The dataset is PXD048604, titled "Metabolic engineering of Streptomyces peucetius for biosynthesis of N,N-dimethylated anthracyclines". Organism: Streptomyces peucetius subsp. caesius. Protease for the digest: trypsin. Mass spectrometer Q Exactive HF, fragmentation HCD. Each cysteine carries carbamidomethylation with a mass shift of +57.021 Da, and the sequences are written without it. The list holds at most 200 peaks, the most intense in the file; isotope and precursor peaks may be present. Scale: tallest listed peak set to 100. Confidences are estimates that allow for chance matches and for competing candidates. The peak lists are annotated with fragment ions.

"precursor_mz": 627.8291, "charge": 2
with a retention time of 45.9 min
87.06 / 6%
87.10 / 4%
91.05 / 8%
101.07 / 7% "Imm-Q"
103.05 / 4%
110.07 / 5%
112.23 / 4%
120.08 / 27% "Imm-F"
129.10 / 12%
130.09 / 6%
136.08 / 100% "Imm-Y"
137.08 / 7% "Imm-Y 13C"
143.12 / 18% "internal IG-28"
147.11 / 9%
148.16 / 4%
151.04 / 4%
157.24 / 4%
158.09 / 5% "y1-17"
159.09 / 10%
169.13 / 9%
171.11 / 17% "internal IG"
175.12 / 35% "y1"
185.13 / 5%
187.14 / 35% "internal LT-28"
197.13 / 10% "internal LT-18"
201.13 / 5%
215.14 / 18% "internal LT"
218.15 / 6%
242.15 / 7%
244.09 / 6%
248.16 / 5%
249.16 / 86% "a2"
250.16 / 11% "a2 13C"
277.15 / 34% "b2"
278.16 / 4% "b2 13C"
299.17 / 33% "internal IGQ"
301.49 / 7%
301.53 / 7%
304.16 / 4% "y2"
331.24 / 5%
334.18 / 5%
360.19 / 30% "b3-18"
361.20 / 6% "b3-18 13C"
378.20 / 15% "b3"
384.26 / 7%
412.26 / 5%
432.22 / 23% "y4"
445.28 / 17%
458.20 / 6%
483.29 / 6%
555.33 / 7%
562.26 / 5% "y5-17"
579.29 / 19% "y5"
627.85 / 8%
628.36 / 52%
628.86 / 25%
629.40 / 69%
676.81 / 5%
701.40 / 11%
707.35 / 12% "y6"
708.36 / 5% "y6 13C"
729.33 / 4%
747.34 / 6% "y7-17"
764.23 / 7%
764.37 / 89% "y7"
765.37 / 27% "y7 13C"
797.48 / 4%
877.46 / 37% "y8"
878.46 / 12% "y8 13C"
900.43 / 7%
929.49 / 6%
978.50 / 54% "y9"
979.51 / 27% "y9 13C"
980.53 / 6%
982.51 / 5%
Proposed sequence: YLTIGQFGAER
Confidence: 0.99
Formula: C57H87N15O17 | Intensity explained: 67% | Bonds covered: 8 of 10 | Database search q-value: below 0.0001 | From protein: Putative cytochrome P450 (cyp7863, Q70AS3) | Location: 280-290 | Observed mass: 1253.644 Da | Order not shown by the fragments: Y1-L2, G8-A9